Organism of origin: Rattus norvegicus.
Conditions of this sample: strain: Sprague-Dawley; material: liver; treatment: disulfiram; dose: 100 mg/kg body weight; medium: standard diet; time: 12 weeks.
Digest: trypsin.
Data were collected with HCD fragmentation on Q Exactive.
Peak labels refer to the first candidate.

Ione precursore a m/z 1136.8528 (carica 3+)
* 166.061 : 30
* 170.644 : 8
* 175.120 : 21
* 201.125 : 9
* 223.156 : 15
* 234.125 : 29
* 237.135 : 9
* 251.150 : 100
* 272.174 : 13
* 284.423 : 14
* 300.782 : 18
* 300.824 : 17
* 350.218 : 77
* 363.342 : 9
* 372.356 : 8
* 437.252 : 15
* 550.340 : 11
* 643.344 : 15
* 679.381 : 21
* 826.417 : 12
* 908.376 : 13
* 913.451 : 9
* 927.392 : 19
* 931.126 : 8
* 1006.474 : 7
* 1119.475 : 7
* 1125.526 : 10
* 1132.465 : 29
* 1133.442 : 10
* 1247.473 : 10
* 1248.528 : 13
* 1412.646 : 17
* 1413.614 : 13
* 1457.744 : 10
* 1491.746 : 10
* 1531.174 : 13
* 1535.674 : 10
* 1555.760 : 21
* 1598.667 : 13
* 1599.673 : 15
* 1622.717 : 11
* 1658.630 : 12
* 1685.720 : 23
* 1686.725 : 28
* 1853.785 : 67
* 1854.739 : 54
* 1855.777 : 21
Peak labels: {"175.120": "y1", "201.125": "int(SL)", "223.156": "a2", "237.135": "int(HV)", "251.150": "b2", "350.218": "b3", "437.252": "b4", "550.340": "b5", "643.344": "int(PDFLAV)", "679.381": "b6", "826.417": "b7", "908.376": "y7", "913.451": "b8", "927.392": "y16^2+", "1125.526": "b10", "1132.465": "y9", "1247.473": "y10", "1555.760": "b14", "1853.785": "y16"}
Rank 1: IHVSLEM(ox)SPDFLAVPVGSHEDSHC(cam)IC(cam)GNER (90%)
Modifications: oxidation on M7, carbamidomethylation on C24 and carbamidomethylation on C26; Precursor mass error: +1.0 ppm; Matched intensity: 52%; Bond coverage: 13 of 29; Neutral mass: 3407.537 Da; Residues whose order the peaks leave open: I1-H2, P9-D10, F11-V14, P15-E20, S22-H23, C24-E29